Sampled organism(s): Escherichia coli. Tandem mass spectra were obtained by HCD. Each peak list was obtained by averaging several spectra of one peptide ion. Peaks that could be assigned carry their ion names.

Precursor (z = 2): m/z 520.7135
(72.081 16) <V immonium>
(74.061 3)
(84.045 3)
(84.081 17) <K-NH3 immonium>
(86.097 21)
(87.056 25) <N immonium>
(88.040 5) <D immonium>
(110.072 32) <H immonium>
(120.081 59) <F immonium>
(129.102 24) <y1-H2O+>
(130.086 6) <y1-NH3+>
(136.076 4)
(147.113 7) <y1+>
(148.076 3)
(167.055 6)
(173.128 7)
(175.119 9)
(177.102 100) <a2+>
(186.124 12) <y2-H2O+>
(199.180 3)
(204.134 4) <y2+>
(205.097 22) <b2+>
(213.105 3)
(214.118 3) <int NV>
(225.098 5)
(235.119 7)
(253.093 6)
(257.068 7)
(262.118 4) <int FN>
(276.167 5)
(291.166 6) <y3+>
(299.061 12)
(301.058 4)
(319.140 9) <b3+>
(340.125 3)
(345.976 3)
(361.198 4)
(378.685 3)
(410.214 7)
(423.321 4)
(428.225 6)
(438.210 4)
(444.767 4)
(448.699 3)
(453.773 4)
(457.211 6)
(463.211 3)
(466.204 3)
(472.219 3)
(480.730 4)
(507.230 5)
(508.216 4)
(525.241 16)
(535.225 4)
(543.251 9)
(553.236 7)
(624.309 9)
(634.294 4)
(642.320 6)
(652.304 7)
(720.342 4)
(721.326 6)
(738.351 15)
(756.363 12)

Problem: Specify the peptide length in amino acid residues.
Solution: A total of 9 residues.

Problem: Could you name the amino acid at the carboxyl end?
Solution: Residue: lysine (K).

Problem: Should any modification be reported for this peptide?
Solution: Yes, record phosphorylation on H6.

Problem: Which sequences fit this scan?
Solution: GFNVDH(ph)SGK - very high